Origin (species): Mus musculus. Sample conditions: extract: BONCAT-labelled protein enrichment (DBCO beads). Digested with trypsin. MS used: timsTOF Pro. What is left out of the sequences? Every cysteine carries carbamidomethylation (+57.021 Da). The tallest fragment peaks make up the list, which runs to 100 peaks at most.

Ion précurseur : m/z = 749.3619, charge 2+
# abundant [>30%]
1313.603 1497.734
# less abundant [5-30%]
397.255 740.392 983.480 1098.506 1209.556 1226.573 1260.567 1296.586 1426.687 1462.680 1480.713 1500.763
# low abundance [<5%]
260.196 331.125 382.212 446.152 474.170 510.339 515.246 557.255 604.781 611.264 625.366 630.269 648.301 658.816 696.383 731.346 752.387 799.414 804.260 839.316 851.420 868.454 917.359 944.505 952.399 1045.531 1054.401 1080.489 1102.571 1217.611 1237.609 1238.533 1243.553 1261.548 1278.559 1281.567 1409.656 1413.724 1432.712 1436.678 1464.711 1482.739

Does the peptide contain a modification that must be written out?
No modifications to list.

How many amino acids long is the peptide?
It has 13 residues.

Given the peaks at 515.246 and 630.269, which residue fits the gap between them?
The gap is 115.023, which matches aspartate (D), residue mass 115.027.

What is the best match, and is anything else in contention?
ALSQDDQDDIHLK
Match confidence: 99%
Competing matches: -

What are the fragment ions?
y2	260.196
SQD internal	331.125
b4-H2O	382.212
y3	397.255
SQDD internal	446.152
y4	510.339
b5	515.246
y10-H2O(2+)	604.781
y5	625.366
b6	630.269
y11-H2O(2+)	648.301
y6	740.392
y7-NH3	851.420
y7	868.454
y8	983.480
y9-H2O	1080.489
y9	1098.506
y10	1226.573
b11	1238.533
y11-NH3	1296.586
y11	1313.603
y12-NH3	1409.656
y12	1426.687

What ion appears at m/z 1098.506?
The ion y9 gives the peak at m/z 1098.506; it corresponds to the last 9 residues (DDQDDIHLK), charge 1+.

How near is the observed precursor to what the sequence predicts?
From the calculated m/z, 749.3626, an error of -1.0 ppm follows.

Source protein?
Ras-specific guanine nucleotide-releasing factor 2 (Rasgrf2, P70392), residues 922 to 934.